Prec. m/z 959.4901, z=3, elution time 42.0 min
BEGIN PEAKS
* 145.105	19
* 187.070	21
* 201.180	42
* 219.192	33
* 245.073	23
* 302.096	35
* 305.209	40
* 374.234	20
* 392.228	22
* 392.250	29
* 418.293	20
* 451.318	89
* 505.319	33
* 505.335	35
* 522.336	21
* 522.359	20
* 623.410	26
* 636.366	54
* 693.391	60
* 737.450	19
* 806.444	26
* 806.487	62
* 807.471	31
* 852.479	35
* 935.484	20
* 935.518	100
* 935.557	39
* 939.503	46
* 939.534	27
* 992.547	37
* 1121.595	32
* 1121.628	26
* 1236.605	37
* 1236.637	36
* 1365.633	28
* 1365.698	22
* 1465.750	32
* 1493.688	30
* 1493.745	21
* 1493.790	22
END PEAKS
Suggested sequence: (itraq8)-SIMGLEGEDEGAISMLSDNTAK(itraq8)
Posterior probability: 99%
Formula: C106[13C]14H202N30[15N]2O44S2
Matched intensity: 57%
Cleavages seen: 17 of 21
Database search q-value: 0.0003
Protein: Sec1 family domain containing 1 (SCFD1, A0ABI7YZY4)
Organism: Felis catus
Observed mass: 2875.448 Da
Order not fixed by the main ion series: G11-A12, I13-L16
Assignments: 451.318: y1, 522.359: y2, 623.410: y3, 737.450: y4, 852.479: y5, 939.503: y6, 392.250: b1, 505.335: b2, 636.366: b3, 693.391: b4, 806.487: b5, 935.518: b6, 992.547: b7, 1121.595: b8, 1236.605: b9, 1365.633: b10, 1493.688: b12, 1493.790: y12-H2O, 187.070: int(EG)

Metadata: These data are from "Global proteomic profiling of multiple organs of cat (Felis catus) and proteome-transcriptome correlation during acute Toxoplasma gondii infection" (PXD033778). The sample material stems from Felis catus. Sample conditions: time: 7 days post-infection. Digestion: trypsin. MS instrument: TripleTOF 5600.